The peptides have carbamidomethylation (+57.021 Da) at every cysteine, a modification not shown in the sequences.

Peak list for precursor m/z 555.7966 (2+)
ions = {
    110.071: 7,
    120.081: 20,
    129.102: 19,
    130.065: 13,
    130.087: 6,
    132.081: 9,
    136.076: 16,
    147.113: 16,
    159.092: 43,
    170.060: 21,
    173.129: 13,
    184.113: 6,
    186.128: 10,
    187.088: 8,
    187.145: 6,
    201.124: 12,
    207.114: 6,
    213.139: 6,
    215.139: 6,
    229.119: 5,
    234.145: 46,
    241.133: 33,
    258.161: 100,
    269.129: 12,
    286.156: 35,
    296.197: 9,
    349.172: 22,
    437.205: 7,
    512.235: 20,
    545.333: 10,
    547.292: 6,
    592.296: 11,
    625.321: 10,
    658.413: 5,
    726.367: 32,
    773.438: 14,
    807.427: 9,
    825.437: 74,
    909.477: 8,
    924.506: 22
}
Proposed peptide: WVVTLYN(+0.98)SK (0.99)
PTMs: deamidation on N7; Backbone bonds with an ion: 8 of 8; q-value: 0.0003; Source protein: Dehydrogenase/reductase SDR family member 1 (Dhrs1, Q99L04); Residues: 304-312; Observed mass: 1109.579 Da; Order not shown by the fragments: none
Fragment assignments:
258.161 a(2)+
825.437 y(7)+
234.145 y(2)+
159.092 Imm-W
286.156 b(2)+
726.367 y(6)+
349.172 y(3)+
924.506 y(8)+
512.235 y(4)+
129.102 y(1)-H2O+
136.076 Imm-Y
147.113 y(1)+
173.129 int VT-CO
201.124 int VT
625.321 y(5)+
807.427 y(7)-H2O+
130.087 y(1)-NH3+
215.139 int TL
187.145 int TL-CO

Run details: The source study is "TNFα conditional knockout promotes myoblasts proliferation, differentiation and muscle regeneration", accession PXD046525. organism=Mus musculus. Sample details: material: primary myoblasts; genotype: floxed control (Tnf flox); time: 2 days differentiation; extract: cytoplasmic protein fraction. Cleavage enzyme: trypsin. Spectra from Orbitrap Exploris 480, fragmentation method HCD.